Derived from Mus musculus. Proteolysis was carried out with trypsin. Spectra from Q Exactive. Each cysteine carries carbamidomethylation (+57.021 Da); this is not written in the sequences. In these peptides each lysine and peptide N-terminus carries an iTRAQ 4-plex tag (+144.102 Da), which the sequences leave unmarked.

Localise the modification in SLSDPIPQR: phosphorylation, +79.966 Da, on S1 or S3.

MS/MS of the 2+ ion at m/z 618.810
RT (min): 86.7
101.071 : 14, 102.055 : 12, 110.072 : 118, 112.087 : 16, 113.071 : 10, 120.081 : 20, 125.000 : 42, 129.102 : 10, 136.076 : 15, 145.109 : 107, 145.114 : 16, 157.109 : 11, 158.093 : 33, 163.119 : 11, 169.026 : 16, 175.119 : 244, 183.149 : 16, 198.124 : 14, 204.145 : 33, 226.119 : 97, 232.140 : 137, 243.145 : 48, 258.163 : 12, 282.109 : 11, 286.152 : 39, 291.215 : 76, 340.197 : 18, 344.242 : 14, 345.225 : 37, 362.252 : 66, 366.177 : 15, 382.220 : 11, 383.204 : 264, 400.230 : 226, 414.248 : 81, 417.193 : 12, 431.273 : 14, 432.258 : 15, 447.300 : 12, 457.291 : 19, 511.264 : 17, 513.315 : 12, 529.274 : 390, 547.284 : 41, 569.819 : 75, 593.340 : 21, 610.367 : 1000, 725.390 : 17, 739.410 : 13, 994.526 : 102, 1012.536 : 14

S3 carries the modification: SLS[+79.9663]DPIPQR. b1 at 232.140 and b2 at 345.225 can be matched with the modification on S3, but not with it on S1.

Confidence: high
Ions assigned: [(610.367, "y5"), (529.274, "b4-H3PO4"), (383.204, "y3-NH3"), (175.119, "y1"), (400.230, "y3"), (232.140, "b1"), (145.109, "cleaved tag"), (226.119, "internal-PQ"), (414.248, "b3-H3PO4"), (569.819, "precursor-H3PO4^2+"), (286.152, "y2-NH3"), (345.225, "b2"), (158.093, "y1-NH3"), (204.145, "a1"), (593.340, "y5-NH3"), (725.390, "y6"), (112.087, "imm(R-NH3)"), (198.124, "internal-PQ-CO"), (101.071, "imm(Q)"), (739.410, "b6-H3PO4"), (513.315, "y4"), (157.109, "y1-H2O"), (382.220, "y3-H2O")]